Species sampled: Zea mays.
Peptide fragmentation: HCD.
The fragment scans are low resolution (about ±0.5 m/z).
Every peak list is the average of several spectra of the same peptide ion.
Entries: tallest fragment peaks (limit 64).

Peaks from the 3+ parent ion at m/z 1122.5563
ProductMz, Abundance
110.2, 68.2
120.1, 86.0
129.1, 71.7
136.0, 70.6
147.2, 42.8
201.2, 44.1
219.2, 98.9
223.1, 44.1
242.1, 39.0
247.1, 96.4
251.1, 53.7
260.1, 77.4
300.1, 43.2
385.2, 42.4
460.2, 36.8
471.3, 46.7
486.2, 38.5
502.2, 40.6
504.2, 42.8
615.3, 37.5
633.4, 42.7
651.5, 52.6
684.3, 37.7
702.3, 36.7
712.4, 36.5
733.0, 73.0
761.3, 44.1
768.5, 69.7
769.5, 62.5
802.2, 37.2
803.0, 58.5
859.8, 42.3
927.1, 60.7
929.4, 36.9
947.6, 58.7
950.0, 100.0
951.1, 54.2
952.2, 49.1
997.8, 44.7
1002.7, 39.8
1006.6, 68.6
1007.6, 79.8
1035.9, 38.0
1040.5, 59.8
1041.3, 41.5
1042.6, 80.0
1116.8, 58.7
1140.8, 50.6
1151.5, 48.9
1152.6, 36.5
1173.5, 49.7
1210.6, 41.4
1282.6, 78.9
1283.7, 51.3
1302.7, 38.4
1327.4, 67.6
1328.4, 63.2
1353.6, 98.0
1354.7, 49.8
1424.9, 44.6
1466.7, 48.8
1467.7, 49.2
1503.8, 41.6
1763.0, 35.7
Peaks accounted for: imm(H) = 110.2, imm(F) = 120.1, y1-H2O = 129.1, imm(Y) = 136.0, y1 = 147.2, b2 = 247.1, y2 = 260.1, b8++ = 385.2, y4 = 504.2, y5 = 633.4, b7 = 712.4, y6 = 761.3, b9 = 929.4, y8 = 947.6, y28+++ = 1040.5, b19++ = 1042.6, precursor-H2O+++ = 1116.8, b11 = 1173.5, b22++ = 1210.6, y11 = 1282.6, y11 isotope = 1283.7, y23++ = 1327.4, y12 = 1353.6, y12 isotope = 1354.7, y25++ = 1424.9, y13 = 1466.7, y13 isotope = 1467.7, y27++ = 1503.8
Proposed sequence: FVLSAGHGC[+57.0215]MLQ[+0.9840]YALLHLAGYDSVKEEDLK - 0.99
Modifications: carbamidomethylation on C9 and deamidation on Q12; Calculated mass: 3364.6472 Da; Matched intensity: 47%